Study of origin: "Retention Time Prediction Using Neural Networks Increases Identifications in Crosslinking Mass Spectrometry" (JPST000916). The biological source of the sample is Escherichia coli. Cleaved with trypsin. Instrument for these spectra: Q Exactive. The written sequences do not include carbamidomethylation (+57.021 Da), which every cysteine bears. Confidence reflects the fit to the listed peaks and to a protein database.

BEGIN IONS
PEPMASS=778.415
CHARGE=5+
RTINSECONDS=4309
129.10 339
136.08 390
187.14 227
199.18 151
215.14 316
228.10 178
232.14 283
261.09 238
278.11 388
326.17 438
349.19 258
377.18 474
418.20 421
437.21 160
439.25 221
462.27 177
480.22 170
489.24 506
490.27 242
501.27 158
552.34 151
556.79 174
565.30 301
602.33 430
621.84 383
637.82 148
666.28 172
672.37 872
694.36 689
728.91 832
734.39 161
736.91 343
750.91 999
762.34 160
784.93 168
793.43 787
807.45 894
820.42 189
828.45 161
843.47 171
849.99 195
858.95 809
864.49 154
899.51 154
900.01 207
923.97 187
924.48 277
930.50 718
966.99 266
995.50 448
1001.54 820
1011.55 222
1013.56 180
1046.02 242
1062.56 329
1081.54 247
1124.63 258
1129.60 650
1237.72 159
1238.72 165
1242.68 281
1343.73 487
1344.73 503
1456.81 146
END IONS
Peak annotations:
m/z 136.08: immonium Y
m/z 187.14: int. IT-CO
m/z 215.14: int. IT
m/z 232.14: y2
m/z 261.09: int. EM
m/z 278.11: b3
m/z 326.17: int. PDI
m/z 349.19: a4
m/z 377.18: b4
m/z 418.20: y4
m/z 439.25: int. PDII
m/z 462.27: a5
m/z 489.24: y5
m/z 490.27: b5
m/z 501.27: y10(2+)
m/z 552.34: int. PDIIL
m/z 556.79: y11-NH3(2+)
m/z 565.30: y11(2+)
m/z 602.33: y6
m/z 621.84: y12(2+)
m/z 637.82: b13(2+)
m/z 672.37: y13(2+)
m/z 694.36: b14(2+)
m/z 728.91: y14(2+)
m/z 750.91: b15(2+)
m/z 793.43: y15(2+)
m/z 807.45: b16(2+)
m/z 820.42: b8
m/z 858.95: y16(2+)
m/z 899.51: b18(2+)
m/z 900.01: b18(2+) M+1
m/z 930.50: y9
m/z 966.99: y18(2+)
m/z 995.50: y19(2+)
m/z 1001.54: y10
m/z 1046.02: y20(2+)
m/z 1062.56: b11
m/z 1081.54: y21(2+)
m/z 1129.60: y11
m/z 1242.68: y12
m/z 1343.73: y13
m/z 1344.73: y13 M+1
m/z 1456.81: y14
Interpretation: GGYVLKDSGGKPDIILIATGSEMEITLQAAEKLAGEGR [secure, 99%]
Monoisotopic mass: 3887.0350 Da | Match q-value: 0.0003 | Organism: Escherichia coli | Neutral mass: 3887.039 Da